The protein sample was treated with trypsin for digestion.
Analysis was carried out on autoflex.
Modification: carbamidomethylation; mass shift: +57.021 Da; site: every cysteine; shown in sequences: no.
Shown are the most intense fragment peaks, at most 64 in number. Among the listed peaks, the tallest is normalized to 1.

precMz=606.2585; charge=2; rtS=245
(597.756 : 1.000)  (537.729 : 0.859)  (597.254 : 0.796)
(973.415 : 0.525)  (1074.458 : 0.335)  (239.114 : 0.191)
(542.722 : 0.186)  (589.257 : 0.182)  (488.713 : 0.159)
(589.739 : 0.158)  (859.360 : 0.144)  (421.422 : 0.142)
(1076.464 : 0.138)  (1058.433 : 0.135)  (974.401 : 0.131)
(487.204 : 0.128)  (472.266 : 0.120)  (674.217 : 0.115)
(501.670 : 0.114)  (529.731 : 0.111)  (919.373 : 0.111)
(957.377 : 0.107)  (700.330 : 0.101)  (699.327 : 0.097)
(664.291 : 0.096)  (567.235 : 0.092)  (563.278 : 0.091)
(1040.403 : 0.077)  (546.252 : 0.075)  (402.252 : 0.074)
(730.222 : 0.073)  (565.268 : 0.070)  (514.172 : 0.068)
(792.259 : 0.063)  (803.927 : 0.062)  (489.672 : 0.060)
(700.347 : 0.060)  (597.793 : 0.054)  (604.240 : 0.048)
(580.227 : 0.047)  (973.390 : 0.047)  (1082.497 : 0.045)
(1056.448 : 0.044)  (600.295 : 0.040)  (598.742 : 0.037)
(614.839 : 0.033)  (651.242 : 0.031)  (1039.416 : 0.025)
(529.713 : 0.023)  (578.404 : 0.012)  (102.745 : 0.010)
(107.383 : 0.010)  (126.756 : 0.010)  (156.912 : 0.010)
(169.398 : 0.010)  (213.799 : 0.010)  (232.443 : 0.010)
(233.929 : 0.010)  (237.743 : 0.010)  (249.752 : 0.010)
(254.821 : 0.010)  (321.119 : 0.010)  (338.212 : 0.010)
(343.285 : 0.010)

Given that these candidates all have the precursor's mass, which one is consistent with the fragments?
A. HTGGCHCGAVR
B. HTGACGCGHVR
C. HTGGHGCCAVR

A, that is, HTGGCHCGAVR. Matching the b and y ions to the spectrum gives 8 for A, 5 for B and 6 for C.

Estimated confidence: 95%
Marked peaks:
239.11 → b2
402.25 → y4
487.20 → y9 2+
537.73 → y10 2+
597.25 → precursor-H2O 2+
597.76 → precursor-NH3 2+
699.33 → y6
792.26 → b7-H2O
859.36 → y7
973.42 → y9
1056.45 → y10-H2O
1074.46 → y10